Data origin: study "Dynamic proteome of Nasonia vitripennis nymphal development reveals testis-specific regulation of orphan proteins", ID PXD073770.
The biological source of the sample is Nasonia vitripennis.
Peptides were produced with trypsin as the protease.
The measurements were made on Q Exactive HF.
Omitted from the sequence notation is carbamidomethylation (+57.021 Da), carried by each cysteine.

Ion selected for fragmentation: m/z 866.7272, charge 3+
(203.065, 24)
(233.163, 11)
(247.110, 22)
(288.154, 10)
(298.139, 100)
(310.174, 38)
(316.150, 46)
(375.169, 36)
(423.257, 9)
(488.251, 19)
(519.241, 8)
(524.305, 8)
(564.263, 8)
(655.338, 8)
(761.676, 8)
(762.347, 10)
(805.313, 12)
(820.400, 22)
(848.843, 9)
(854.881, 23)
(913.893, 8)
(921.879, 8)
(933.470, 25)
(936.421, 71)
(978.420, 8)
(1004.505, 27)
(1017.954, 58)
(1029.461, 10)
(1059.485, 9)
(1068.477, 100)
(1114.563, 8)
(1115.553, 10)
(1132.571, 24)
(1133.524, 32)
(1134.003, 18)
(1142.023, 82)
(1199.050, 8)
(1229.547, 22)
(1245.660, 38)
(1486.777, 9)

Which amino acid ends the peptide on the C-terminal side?
K, that is, lysine.

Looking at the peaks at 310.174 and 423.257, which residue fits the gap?
Between the peaks lies a gap of 113.083, matching leucine or isoleucine (L/I), for which the residue mass is 113.084.

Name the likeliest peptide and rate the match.
DSIFTYYNQEHREEMMTLYK
Certainty: 99%

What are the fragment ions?
b2 203.07
a3 288.15
b3-H2O 298.14
y2 310.17
b3 316.15
y3 423.26
y4 524.31
b5 564.26
y5 655.34
y17+++ 761.68
y13++ 854.88
y14++ 936.42
y15++ 1017.95
y16-H2O++ 1059.49
y16++ 1068.48
y17++ 1142.02